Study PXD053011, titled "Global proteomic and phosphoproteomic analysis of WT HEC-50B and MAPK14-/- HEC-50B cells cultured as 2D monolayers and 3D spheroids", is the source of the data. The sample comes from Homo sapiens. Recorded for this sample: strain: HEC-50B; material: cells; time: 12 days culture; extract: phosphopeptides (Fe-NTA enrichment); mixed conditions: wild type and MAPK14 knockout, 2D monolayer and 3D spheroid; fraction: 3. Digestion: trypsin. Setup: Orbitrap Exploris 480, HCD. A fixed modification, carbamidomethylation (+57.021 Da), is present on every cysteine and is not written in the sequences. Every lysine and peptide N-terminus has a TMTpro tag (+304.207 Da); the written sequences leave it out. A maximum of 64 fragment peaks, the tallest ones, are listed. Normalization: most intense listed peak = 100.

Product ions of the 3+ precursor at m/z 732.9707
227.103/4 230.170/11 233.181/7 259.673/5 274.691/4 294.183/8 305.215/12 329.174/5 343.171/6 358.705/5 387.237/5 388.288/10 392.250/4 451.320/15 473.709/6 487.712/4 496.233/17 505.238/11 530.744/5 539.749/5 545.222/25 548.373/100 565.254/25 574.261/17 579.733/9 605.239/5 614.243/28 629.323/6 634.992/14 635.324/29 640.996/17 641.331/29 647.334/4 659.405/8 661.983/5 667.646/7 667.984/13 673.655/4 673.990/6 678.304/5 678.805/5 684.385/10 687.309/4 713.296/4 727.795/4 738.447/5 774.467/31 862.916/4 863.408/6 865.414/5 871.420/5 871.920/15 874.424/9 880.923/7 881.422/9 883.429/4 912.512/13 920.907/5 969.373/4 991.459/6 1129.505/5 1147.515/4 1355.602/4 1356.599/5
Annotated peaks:
451.320  y1
548.373  y2
274.691  y2++
774.467  y4
259.673  b2++
343.171  b3++
487.712  b5++
545.222  b6++
659.405  y3-H2O
294.183  b3-H3PO4++
358.705  b4-H3PO4++
991.459  b6-H3PO4
496.233  b6-H3PO4++
579.733  b7-H3PO4++
305.215  cleaved tag
Plausible peptides:
1) GRS[+79.9663]ECDS[+79.9663]S[+79.9663]PEPK: high, 98%
PTMs: phosphorylation on S3, phosphorylation on S7 and phosphorylation on S8
Formula: C68[13C]14H138N19[15N]4O38P3S
Precursor error: +2.0 ppm
Share of listed intensity explained: 38%
From protein: Serine/arginine repetitive matrix protein 2 (SRRM2, Q9UQ35)
Position in protein: 1476-1487
Measured neutral mass: 2195.890 Da